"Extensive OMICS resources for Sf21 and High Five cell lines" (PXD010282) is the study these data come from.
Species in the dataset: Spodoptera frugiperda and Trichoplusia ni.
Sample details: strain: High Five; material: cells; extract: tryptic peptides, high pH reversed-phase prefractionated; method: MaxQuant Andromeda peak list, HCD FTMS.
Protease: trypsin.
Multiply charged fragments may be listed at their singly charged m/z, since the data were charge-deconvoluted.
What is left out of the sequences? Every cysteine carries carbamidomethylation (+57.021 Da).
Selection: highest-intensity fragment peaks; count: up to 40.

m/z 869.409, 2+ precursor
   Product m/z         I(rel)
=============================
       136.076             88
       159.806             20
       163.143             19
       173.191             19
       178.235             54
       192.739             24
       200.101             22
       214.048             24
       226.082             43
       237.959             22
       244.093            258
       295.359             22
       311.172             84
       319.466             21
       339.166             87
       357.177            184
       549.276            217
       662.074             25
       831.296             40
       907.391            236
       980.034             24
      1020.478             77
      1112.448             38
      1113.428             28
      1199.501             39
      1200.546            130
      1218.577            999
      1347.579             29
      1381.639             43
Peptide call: ENLYPTLGGEDGPYGR
Probability correct: 0.90
Mods: none | Calculated monoisotopic mass: 1736.8006 Da | Share of listed intensity explained: 77% | Backbone bonds with an ion: 6 of 15 | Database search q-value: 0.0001 | Protein match: Vacuolar protein sorting-associated protein 45 (LOC113495991, A0A7E5VR75) | Residues: 488-503 | Observed mass: 1736.803 Da | Order not fixed by the main ion series: E1-N2, P5-T6, G8-D11, G12-R16
Annotation: 549.276: y5 | 907.391: y9 | 1020.478: y10 | 1218.577: y12 | 1381.639: y13 | 244.093: b2 | 357.177: b3 | 226.082: b2-H2O | 339.166: b3-H2O | 136.076: immonium Y